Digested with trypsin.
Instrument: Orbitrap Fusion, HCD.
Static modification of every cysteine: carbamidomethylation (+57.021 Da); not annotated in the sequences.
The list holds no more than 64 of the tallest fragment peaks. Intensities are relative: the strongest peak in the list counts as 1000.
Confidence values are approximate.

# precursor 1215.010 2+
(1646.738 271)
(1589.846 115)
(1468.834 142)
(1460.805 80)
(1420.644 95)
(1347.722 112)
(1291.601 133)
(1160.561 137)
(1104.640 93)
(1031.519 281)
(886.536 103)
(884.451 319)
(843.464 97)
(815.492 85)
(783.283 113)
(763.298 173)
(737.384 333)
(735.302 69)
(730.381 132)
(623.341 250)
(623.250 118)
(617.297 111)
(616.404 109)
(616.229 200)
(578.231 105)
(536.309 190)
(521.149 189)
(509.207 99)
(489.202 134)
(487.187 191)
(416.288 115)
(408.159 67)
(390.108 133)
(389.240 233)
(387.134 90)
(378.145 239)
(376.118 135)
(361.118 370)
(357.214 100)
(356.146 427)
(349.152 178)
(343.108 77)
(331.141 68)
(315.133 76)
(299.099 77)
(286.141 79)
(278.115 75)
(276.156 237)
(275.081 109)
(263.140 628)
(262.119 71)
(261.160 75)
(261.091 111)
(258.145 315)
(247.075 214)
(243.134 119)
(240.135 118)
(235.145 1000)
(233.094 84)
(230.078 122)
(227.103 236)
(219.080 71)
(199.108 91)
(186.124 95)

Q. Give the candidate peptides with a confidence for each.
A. {"YVMDNCPEEMEFFNSFIEK": 0.99}

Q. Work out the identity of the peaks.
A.
* 199.108 = internal-PE-CO
* 219.080 = internal-MD-CO
* 227.103 = internal-PE
* 230.078 = internal-DN
* 233.094 = internal-EM-CO
* 235.145 = a2
* 243.134 = internal-IE
* 247.075 = internal-MD
* 258.145 = y2-H2O
* 261.091 = internal-EM
* 261.160 = internal-FI
* 262.119 = internal-FN
* 263.140 = b2
* 275.081 = internal-NC
* 276.156 = y2
* 331.141 = internal-FNS-H2O
* 349.152 = internal-FNS
* 356.146 = internal-PEE
* 361.118 = internal-MDN
* 387.134 = internal-CPE
* 389.240 = y3
* 390.108 = internal-DNC
* 408.159 = internal-MEF
* 487.187 = internal-PEEM
* 509.207 = b4
* 521.149 = internal-MDNC
* 536.309 = y4
* 616.229 = internal-PEEME
* 623.250 = b5
* 623.341 = y5
* 737.384 = y6
* 763.298 = internal-PEEMEF
* 783.283 = b6
* 884.451 = y7
* 1031.519 = y8
* 1160.561 = y9
* 1291.601 = y10
* 1420.644 = y11
* 1646.738 = y13

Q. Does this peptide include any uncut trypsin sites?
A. Zero missed sites.